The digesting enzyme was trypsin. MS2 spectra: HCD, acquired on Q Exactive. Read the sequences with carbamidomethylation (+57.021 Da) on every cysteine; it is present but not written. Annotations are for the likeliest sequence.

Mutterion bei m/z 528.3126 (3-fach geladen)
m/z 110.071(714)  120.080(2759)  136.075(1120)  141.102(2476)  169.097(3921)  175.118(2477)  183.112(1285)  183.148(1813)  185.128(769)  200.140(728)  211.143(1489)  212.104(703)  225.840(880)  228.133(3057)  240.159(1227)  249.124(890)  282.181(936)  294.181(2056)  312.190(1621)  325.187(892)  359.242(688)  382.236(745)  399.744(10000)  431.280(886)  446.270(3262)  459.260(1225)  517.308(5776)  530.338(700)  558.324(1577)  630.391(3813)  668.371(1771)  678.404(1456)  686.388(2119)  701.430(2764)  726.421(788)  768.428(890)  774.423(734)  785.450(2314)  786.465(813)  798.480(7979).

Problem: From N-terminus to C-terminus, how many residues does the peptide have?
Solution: It has 15 residues.

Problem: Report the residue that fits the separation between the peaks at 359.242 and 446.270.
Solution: The gap comes to 87.028. The residue that fits is serine (S), residue mass 87.032.

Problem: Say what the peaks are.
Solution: 175.118 (y1 +R) | 359.242 (y3 +AI) | 446.270 (y4 +S) | 517.308 (y5 +A) | 630.391 (y6 +I) | 701.430 (y7 +A) | 798.480 (y8 +P) | 399.744 (y8^2) | 678.404 (y13^2) | 228.133 (b2 +LN) | 325.187 (b3 +P) | 686.388 (b6 +LTF) | 785.450 (b7 +V) | 726.421 (y14-H2O^2) | 668.371 (b6-H2O) | 768.428 (b7-NH3) | 200.140 (a2) | 141.102 (internal PA-CO) | 169.097 (internal PA) | 183.148 (internal PL-CO) | 185.128 (internal AI) | 211.143 (internal PL) | 212.104 (internal NP) | 249.124 (internal TF) | 282.181 (internal PAI) | 294.181 (internal PLT-H2O) | 312.190 (internal PLT) | 459.260 (internal PLTF) | 558.324 (internal PLTFV) | 120.080 (imm. F)

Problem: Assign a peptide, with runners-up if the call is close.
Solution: LNPLTFVPAIASAIR (prob. 99%)

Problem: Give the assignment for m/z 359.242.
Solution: The peak at m/z 359.242 is the ion y3, which here means the last 3 residues (AIR), charge 1+.